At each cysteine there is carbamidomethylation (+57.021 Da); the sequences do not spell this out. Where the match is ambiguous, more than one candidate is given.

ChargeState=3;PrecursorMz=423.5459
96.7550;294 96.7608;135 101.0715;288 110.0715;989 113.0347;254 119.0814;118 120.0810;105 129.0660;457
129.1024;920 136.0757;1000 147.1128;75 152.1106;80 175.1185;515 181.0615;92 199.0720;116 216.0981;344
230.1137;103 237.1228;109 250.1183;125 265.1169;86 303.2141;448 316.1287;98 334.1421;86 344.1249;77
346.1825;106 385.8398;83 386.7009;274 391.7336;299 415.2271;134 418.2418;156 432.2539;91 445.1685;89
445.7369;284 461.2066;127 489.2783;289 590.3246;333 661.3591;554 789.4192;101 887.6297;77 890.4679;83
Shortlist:
1. TNYTQATADRK: 99%
Modifications: none | Molecular formula: C52H85N17O20 | Monoisotopic mass: 1267.6157 Da | Precursor error: +0.2 ppm | Bonds covered: 9 of 10 | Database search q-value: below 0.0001 | From protein: Dynein regulatory complex subunit 2 (TRIADDRAFT_32405, B3SAP1) | Neutral mass: 1267.616 Da
Peak labels: 101.0715 -> immonium Q, 129.1024 -> y1-H2O, 136.0757 -> immonium Y, 147.1128 -> y1, 152.1106 -> y2^2+, 199.0720 -> b2-NH3, 216.0981 -> b2, 230.1137 -> int TQ, 237.1228 -> int YT-CO, 265.1169 -> int YT, 303.2141 -> y2, 386.7009 -> y7-NH3^2+, 418.2418 -> y3, 445.7369 -> y8^2+, 489.2783 -> y4, 590.3246 -> y5, 661.3591 -> y6, 789.4192 -> y7, 890.4679 -> y8

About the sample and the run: Origin (species): Trichoplax sp. H2. Proteolytic enzyme: trypsin. Instrument used: Q Exactive. Fragmentation used: HCD.